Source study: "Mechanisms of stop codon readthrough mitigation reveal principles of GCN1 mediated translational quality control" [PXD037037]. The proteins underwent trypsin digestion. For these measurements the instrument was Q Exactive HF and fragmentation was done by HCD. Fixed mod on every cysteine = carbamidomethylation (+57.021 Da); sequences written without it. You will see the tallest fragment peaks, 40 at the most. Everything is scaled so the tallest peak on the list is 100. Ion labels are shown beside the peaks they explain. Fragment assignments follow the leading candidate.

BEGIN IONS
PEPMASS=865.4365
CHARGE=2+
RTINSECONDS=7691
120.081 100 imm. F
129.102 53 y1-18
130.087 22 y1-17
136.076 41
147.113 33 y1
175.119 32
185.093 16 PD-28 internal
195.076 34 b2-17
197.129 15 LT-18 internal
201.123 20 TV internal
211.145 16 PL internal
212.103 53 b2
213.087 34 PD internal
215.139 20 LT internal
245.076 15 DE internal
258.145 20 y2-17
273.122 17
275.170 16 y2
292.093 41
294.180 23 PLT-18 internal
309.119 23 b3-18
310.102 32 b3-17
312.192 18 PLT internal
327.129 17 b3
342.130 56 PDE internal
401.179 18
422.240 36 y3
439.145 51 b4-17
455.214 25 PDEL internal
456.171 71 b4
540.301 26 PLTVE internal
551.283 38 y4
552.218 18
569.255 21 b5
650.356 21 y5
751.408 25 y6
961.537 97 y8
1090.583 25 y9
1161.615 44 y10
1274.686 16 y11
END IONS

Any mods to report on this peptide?
No modification to report.

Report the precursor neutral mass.
Taking the proton mass 1.00728 off the m/z and then multiplying by 2 gives 1728.858 Da.

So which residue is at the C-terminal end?
Lysine, i.e. K.

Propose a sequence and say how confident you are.
- NPDELAEPLTVEFQK: 0.99

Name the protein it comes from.
Matrin-type domain-containing protein (prp-9, Q22469, Caenorhabditis elegans), residues 98 to 112.

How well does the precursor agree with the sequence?
Calc. m/z 865.4358, error +0.8 ppm.